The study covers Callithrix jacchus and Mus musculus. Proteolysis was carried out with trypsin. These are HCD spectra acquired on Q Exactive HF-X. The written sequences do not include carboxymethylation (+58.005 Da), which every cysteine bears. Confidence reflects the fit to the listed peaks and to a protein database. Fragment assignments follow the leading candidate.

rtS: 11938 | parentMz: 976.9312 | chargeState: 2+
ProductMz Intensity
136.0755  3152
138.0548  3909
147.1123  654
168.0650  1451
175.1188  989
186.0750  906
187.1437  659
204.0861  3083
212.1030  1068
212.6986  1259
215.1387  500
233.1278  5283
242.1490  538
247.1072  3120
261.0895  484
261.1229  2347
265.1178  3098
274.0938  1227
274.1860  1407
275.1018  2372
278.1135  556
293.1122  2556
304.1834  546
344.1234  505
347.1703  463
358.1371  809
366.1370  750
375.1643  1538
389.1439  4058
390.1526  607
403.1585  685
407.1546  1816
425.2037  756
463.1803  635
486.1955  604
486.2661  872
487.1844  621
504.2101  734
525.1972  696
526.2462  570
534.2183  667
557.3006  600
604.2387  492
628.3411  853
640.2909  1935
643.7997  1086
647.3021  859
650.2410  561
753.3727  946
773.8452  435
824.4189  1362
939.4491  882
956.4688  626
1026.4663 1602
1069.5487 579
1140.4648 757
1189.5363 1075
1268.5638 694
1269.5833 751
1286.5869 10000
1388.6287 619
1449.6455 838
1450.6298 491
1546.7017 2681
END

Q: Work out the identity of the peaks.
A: y(1)+ +K 147.1123; y(3)+ +YD 425.2037; y(4)+ +T 526.2462; y(5)+ +N 640.2909; y(6)+ +I 753.3727; y(7)+ +A 824.4189; y(8)+ +D 939.4491; y(9)+ +S 1026.4663; y(10)+ +Y 1189.5363; y(11)+ +P 1286.5869; y(11)++ 643.7997; y(12)+ +Y 1449.6455; y(13)+ +P 1546.7017; y(13)++ 773.8452; b(2)+ +EY 293.1122; b(3)+ +N 407.1546; b(4)+ +P 504.2101; y(11)-H2O+ 1268.5638; y(11)-NH3+ 1269.5833; b(2)-H2O+ 275.1018; b(3)-H2O+ 389.1439; b(4)-H2O+ 486.1955; b(4)-NH3+ 487.1844; b(5)-NH3+ 650.2410; a(2)+ 265.1178; int(NP) 212.1030; int(PY-CO) 233.1278; int(PY) 261.1229; int(YN) 278.1135; int(YNP) 375.1643; int(PYSD) 463.1803; int(PYSDA) 534.2183; int(PYSDAI) 647.3021; imm. Y 136.0755

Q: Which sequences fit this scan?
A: EYNPYPYSDAINTYDK
Confidence in the match: confident

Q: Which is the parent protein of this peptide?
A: CLIP-associating protein 1 (CLASP1, F6UNK3, Callithrix jacchus), residues 1272 to 1287.

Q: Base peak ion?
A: For m/z 1286.5869, the assignment is y(11)+: the last 11 residues (PYSDAINTYDK), charge 1+.